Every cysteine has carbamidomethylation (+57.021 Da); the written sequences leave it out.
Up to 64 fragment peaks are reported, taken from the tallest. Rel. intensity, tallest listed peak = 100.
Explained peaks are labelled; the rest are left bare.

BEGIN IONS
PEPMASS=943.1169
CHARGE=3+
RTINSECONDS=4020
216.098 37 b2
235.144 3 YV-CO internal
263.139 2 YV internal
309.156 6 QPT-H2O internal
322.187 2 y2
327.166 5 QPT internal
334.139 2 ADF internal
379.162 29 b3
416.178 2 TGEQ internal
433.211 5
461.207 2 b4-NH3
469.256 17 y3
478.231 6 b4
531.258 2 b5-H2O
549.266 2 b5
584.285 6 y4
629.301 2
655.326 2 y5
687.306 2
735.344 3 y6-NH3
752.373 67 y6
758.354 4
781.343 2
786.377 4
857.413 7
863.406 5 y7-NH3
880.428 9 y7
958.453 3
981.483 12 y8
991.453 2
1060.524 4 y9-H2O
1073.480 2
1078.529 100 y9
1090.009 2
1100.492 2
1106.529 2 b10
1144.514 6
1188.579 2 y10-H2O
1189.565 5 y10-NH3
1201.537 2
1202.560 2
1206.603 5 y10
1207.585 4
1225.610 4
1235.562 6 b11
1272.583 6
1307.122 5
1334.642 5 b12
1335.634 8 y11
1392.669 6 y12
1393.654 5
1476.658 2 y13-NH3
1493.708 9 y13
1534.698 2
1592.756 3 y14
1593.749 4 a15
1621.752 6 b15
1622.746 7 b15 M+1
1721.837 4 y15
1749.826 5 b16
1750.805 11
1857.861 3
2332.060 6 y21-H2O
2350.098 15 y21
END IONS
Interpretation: TNYVATTAFHEVTGEQPTQPADFFR
Match confidence: 99%
Not ruled out: -
Modified residues: none
Elemental formula: C127H183N33O41
Mass error: +1.4 ppm
Share of listed intensity explained: 83%
Cleavages seen: 18 of 24
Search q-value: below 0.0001
Taxon: Sordaria macrospora
Residues whose order the peaks leave open: T1-N2, T6-H10, F24-R25

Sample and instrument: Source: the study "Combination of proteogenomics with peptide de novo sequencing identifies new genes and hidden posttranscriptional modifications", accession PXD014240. organism=Sordaria macrospora. Experimental condition: strain: R19027 (wild type); genotype: wild type; genome: PRJNA391581; material: mycelium; time: 7 days; medium: BMM liquid medium; method: trypsin digestion, pH 8. The protein sample was treated with trypsin for digestion.